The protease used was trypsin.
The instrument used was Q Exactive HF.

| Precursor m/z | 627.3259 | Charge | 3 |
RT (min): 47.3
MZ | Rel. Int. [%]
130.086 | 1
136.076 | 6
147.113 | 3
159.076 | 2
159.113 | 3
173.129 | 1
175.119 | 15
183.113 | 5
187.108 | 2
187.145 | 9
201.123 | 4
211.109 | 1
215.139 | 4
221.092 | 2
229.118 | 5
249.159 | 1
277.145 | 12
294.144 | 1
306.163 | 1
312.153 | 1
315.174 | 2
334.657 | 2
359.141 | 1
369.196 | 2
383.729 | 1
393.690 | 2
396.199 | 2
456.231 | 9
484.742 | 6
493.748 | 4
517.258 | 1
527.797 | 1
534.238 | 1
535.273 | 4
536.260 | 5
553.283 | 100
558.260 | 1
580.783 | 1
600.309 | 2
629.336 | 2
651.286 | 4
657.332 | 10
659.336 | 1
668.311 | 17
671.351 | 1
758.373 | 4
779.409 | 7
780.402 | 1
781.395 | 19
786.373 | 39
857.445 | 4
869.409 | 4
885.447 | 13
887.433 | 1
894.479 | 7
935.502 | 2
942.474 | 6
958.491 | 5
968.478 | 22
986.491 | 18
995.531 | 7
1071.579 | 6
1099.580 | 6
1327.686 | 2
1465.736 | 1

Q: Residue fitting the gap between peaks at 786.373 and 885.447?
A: Measured gap 99.074 versus residue mass 99.068: a match to valine (V).

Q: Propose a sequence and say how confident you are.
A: DAGRGTVEVTILDPSGHR (prob. 99%)

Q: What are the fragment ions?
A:
159.08,a2
173.13,int. TV-CO
175.12,y1
183.11,int. TV-H2O
187.15,int. TI-CO
201.12,int. TV
211.11,int. VE-H2O
215.14,int. TI
229.12,int. VE
277.15,y5^2
334.66,y6^2
369.20,y3
393.69,b8^2
456.23,y4
484.74,b10-H2O^2
493.75,b10^2
535.27,y5-H2O
536.26,y5-NH3
553.28,y5
558.26,b6
629.34,a7
651.29,y6-NH3
657.33,b7
668.31,y6
781.40,y7
786.37,b8
857.45,a9
885.45,b9
894.48,y8
958.49,a10
968.48,b10-H2O
986.49,b10
995.53,y9
1071.58,a11
1099.58,b11
1327.69,b13

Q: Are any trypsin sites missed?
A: The sequence shows 1: after R4.

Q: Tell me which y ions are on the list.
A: y1, y3, y4, y5, y6, y7, y8 and y9.

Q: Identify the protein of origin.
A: Uncharacterized protein (DPMN_118122, A0A9D4JN80), residues 183 to 200.